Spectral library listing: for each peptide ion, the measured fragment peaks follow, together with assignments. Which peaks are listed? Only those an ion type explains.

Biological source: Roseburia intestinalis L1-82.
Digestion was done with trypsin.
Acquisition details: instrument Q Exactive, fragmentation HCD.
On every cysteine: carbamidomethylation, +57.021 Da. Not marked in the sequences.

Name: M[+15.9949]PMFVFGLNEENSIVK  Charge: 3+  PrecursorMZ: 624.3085
(129.1022, 898) (y1-H2O+)
(130.0862, 416) (y1-NH3+)
(147.1127, 1000) (y1+)
(215.1388, 413) (y4-NH3++)
(245.0953, 595) (b2+)
(246.1810, 698) (y2+)
(315.1663, 192) (internal-NSI)
(446.2978, 229) (y4+)
(523.2029, 430) (b4+)
(560.3408, 550) (y5+)
(594.2781, 314) (a5+)
(622.2734, 929) (b5+)
(671.3721, 212) (y6-H2O+)
(689.3830, 616) (y6+)
(762.3644, 231) (b7-CH4SO+)
(769.3400, 223) (b6+)
(818.4265, 612) (y7+)
(826.3621, 632) (b7+)
(915.4397, 337) (y8-NH3+)
(932.4665, 761) (y8+)
Posterior probability: 95%

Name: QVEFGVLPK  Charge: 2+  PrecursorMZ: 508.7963
(72.0814, 344) (imm. V)
(84.0449, 227) (imm. E-H2O)
(84.0813, 280) (imm. K-NH3)
(86.0970, 1000) (imm. L/I)
(101.0714, 114) (a1+)
(101.1079, 41) (imm. K)
(102.0554, 271) (imm. E)
(120.0810, 361) (imm. F)
(129.1023, 406) (y1-H2O+)
(130.0864, 103) (y1-NH3+)
(147.1128, 190) (y1+)
(200.1393, 188) (a2+)
(201.1236, 40) (internal-VE-CO)
(210.1234, 71) (b2-H2O+)
(211.1076, 95) (b2-NH3+)
(211.1444, 43) (internal-LP)
(226.1547, 128) (y2-H2O+)
(228.1344, 48) (b2+)
(229.1185, 37) (internal-VE)
(244.1655, 666) (y2+)
(304.1659, 35) (internal-FGV)
(334.1402, 39) (internal-EFG)
(339.1669, 39) (b3-H2O+)
(340.1508, 50) (b3-NH3+)
(357.2491, 133) (y3+)
(433.2096, 41) (internal-VEFG)
(499.7880, 90) (prec-H2O++)
(513.3386, 112) (y5+)
(543.2551, 67) (b5-H2O+)
(544.2427, 49) (b5-NH3+)
(642.3242, 116) (b6-H2O+)
(660.4071, 77) (y6+)
(755.4083, 47) (b7-H2O+)
(789.4510, 93) (y7+)
Posterior probability: 99%

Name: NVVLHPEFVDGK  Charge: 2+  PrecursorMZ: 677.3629
(110.0716, 478) (imm. H)
(120.0809, 239) (imm. F)
(129.1023, 647) (y1-H2O+)
(130.0863, 172) (y1-NH3+)
(147.1127, 246) (y1+)
(186.1237, 1000) (a2+)
(187.1074, 71) (y2-NH3+)
(197.0920, 38) (b2-NH3+)
(204.1342, 608) (y2+)
(214.1185, 852) (b2+)
(223.1547, 69) (internal-LH-CO)
(227.1024, 84) (internal-PE)
(235.1183, 65) (internal-HP)
(251.1501, 132) (internal-LH)
(301.1508, 38) (y3-H2O+)
(313.1868, 620) (b3+)
(319.1610, 153) (y3+)
(350.2181, 91) (internal-VLH)
(374.1708, 141) (internal-PEF)
(418.2286, 52) (y4+)
(426.2712, 101) (b4+)
(464.7296, 83) (y8++)
(473.2394, 43) (internal-PEFV)
(535.3358, 74) (a5+)
(563.3296, 125) (b5+)
(565.2963, 81) (y5+)
(570.8065, 84) (y10++)
(588.2665, 122) (internal-PEFVD)
(694.3380, 43) (y6+)
(773.3804, 56) (y7-H2O+)
(791.3926, 623) (y7+)
(910.4397, 85) (y8-H2O+)
(928.4533, 167) (y8+)
(1041.5372, 100) (y9+)
(1140.6045, 105) (y10+)
(1150.5923, 80) (b10+)
Posterior probability: 99%